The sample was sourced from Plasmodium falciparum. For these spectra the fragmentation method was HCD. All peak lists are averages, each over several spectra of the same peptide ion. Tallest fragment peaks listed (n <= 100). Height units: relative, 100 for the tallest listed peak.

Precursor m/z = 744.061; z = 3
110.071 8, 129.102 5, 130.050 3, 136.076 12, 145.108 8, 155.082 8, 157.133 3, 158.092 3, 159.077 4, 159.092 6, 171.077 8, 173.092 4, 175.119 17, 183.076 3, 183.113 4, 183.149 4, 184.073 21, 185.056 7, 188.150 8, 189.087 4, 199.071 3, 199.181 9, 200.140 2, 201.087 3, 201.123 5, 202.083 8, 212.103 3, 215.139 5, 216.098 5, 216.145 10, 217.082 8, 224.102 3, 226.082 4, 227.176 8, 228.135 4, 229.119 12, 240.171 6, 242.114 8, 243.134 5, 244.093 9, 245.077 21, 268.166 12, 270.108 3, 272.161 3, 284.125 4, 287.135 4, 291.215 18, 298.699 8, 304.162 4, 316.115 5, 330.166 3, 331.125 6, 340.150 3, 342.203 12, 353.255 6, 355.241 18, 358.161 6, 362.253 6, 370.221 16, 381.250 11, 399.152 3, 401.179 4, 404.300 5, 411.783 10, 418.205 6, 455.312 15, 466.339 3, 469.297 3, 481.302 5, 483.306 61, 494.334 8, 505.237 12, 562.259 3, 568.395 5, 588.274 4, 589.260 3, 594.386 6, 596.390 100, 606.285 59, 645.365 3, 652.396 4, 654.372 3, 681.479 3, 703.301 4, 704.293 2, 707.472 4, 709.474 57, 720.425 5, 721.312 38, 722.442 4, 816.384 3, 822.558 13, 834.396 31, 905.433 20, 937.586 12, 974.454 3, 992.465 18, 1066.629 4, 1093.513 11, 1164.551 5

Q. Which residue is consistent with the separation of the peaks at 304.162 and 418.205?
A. The step is 114.043; asparagine (N) has residue mass 114.043 and matches it.

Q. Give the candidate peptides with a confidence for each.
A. [iTRAQ4plex]-APGIILLDEATSALDTSNER, probability 99%

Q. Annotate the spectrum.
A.
| m/z | ion |
|---|---|
| 145.108 | whole tag |
| 155.082 | internal PG |
| 158.092 | y1-NH3 |
| 159.077 | internal SA |
| 171.077 | internal TS-H2O |
| 173.092 | internal AT |
| 175.119 | y1 |
| 183.076 | internal EA-H2O |
| 184.073 | internal SN-H2O |
| 188.150 | a1 |
| 189.087 | internal TS |
| 199.071 | internal DT-H2O |
| 199.181 | internal II-CO |
| 201.087 | internal EA |
| 201.123 | internal LD-CO |
| 202.083 | internal SN |
| 216.098 | internal NE-CO |
| 216.145 | b1 |
| 217.082 | internal DT |
| 226.082 | internal NE-H2O |
| 227.176 | internal II |
| 229.119 | internal LD |
| 244.093 | internal NE |
| 245.077 | internal DE |
| 268.166 | internal PGI |
| 272.161 | internal SAL |
| 287.135 | y2-NH3 |
| 304.162 | y2 |
| 316.115 | internal DEA |
| 330.166 | internal LDT |
| 331.125 | internal SNE |
| 340.150 | internal LDE-H2O |
| 342.203 | internal LLD |
| 358.161 | internal LDE |
| 370.221 | b3 |
| 381.250 | internal PGII |
| 401.179 | y3-NH3 |
| 418.205 | y3 |
| 455.312 | a4 |
| 483.306 | b4 |
| 494.334 | internal PGIIL |
| 505.237 | y4 |
| 568.395 | a5 |
| 588.274 | y5-H2O |
| 589.260 | y5-NH3 |
| 596.390 | b5 |
| 606.285 | y5 |
| 681.479 | a6 |
| 703.301 | y6-H2O |
| 704.293 | y6-NH3 |
| 709.474 | b6 |
| 721.312 | y6 |
| 816.384 | y7-H2O |
| 822.558 | b7 |
| 834.396 | y7 |
| 905.433 | y8 |
| 937.586 | b8 |
| 974.454 | y9-H2O |
| 992.465 | y9 |
| 1066.629 | b9 |
| 1093.513 | y10 |
| 1164.551 | y11 |